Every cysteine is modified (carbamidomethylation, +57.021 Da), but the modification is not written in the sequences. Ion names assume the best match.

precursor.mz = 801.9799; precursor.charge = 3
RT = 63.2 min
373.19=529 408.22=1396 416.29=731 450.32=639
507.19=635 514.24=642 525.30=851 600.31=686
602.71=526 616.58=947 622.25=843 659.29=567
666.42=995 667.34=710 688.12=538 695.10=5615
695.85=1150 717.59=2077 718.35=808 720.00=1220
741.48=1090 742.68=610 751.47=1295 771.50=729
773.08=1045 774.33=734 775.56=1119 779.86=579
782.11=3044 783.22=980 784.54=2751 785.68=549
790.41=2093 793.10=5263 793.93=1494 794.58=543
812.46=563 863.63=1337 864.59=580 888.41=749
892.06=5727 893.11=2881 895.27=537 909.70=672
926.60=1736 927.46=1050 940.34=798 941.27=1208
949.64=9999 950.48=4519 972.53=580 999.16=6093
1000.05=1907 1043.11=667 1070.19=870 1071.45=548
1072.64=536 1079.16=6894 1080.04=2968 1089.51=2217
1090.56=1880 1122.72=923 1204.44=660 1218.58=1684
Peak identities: 450.32 = y3 +E(+14.02)CK | 751.47 = y6 +SVD | 888.41 = y7 +H | 717.59 = y12++ | 782.11 = y13++ +E | 863.63 = y14++ +Y | 892.06 = y15++ +G | 949.64 = y16++ +D | 999.16 = y17++ +V | 666.42 = y17+++ | 1079.16 = y18++ +C | 720.00 = y18+++ | 1122.72 = y19++ +S | 408.22 = b3 +CSC | 507.19 = b4 +V | 622.25 = b5 +D | 695.10 = b12++
Interpretation: CSCVDGYEGSLCQHSVDE(+14.02)CK
Assignment confidence: low
Not ruled out: CSCVDGYEGSLCQHSVD(+14.02)ECK (very low)
The doubt is over which residue is modified.

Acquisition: The biological source of the sample is Magallana gigas. Conditions of this sample: material: gill mitochondria; extract: phosphoprotein-enriched mitochondrial proteins. Protein cleavage by trypsin. Fragmentation method: CID. Fragment tolerance: 0.5 m/z.